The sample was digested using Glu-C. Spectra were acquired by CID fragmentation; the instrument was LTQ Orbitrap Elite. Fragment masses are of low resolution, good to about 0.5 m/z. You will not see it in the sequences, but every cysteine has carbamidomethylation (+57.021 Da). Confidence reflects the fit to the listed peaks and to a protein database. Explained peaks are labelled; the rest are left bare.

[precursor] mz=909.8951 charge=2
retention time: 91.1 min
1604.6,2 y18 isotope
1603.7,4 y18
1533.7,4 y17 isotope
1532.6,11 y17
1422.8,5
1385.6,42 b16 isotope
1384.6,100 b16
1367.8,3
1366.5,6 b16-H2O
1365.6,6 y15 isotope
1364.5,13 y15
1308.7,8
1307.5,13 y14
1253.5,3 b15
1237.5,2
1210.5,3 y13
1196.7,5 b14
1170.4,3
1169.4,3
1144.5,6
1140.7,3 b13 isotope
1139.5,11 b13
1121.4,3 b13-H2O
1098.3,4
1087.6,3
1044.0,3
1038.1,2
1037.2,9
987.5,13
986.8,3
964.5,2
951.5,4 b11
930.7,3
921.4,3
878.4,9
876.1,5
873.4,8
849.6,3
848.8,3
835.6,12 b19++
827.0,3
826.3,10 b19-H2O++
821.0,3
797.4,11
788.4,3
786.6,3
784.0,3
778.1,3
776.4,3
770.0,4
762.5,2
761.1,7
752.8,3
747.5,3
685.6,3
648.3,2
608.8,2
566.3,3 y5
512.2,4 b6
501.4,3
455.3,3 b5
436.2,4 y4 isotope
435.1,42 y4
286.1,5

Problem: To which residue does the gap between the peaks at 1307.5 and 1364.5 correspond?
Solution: Gap of 57.0 observed, consistent with residue mass 57.0 for glycine (G).

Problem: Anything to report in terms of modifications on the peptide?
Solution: No modification to report.

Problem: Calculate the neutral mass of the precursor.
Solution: The calculation (m/z − 1.00728) × 2 returns 1817.776 Da.

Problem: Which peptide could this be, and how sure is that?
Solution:
1) SKAPAGPPGMGGMGGMPGMM, probability 99%

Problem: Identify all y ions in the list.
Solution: y4, y5, y13, y14, y15, y17 and y18.